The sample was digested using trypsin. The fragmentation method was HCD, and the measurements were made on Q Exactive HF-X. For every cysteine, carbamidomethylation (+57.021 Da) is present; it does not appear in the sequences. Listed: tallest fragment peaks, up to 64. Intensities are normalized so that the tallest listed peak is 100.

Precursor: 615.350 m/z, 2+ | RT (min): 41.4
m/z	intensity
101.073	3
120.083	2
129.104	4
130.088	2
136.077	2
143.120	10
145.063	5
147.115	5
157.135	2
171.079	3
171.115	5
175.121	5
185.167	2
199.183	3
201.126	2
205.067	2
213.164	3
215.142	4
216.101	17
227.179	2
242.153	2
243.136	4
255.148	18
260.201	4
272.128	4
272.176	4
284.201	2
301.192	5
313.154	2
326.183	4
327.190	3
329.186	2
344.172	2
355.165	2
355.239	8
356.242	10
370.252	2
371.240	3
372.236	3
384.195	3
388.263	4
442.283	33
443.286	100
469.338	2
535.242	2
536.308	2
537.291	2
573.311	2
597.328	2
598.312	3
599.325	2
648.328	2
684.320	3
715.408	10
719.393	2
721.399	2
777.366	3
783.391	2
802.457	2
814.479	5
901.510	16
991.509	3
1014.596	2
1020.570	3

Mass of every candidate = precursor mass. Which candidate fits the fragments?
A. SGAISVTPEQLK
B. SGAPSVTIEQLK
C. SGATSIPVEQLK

A
b and y ions with a match: 9 for A, 6 for B and 5 for C.

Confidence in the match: 99%
Annotation:
- imm Q, 101.07
- y1-H2O, 129.10
- y1-NH3, 130.09
- b2, 145.06
- y1, 147.12
- b3, 216.10
- y2, 260.20
- a4, 301.19
- b4, 329.19
- y3-H2O, 370.25
- y3, 388.26
- y5-NH3, 597.33
- y6, 715.41
- y7, 814.48
- y8, 901.51
- y9, 1014.60